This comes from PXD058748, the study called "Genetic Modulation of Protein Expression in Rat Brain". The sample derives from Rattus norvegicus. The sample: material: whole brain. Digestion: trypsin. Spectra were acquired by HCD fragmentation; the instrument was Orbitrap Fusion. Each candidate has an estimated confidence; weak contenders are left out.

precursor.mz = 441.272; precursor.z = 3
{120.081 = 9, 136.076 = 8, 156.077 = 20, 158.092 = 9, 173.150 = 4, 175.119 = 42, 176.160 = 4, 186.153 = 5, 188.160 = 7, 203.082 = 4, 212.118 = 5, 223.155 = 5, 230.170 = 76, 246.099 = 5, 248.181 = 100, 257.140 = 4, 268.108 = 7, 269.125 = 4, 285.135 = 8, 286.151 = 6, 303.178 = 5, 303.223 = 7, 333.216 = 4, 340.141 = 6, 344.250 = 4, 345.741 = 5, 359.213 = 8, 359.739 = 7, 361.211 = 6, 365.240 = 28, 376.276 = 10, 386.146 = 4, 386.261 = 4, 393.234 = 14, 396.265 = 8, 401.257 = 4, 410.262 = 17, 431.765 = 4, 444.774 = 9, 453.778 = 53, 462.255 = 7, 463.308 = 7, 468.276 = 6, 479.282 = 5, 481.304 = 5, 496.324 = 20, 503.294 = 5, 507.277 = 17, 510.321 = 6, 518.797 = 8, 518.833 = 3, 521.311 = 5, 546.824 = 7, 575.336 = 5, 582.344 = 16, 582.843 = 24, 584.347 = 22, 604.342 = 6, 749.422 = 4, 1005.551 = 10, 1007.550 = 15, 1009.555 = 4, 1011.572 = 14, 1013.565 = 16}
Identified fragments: y1 at 175.119, y2 at 303.178, y4 at 503.294, y5 at 604.342, y6++ at 481.304, b1 at 361.211, b2++ at 359.739, b3++ at 410.262, b4++ at 453.778, b5++ at 510.321, y1-NH3 at 158.092, y2-NH3 at 286.151, b3-H2O++ at 401.257, b4-H2O++ at 444.774, a1 at 333.216, tag ion at 230.170
ID: (tmt)-MK(tmt)TSIQR
Confidence in the match: almost certain, 99%
Molecular formula: C51[13C]8H106N14[15N]2O15S
Share of listed intensity explained: 34%
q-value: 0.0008
From protein: ATP-dependent 6-phosphofructokinase, platelet type (Pfkp, P47860)
Protein positions: 626-632
Protein's organism: Rattus norvegicus
Neutral mass: 1320.794 Da
Stretches of unproven order: none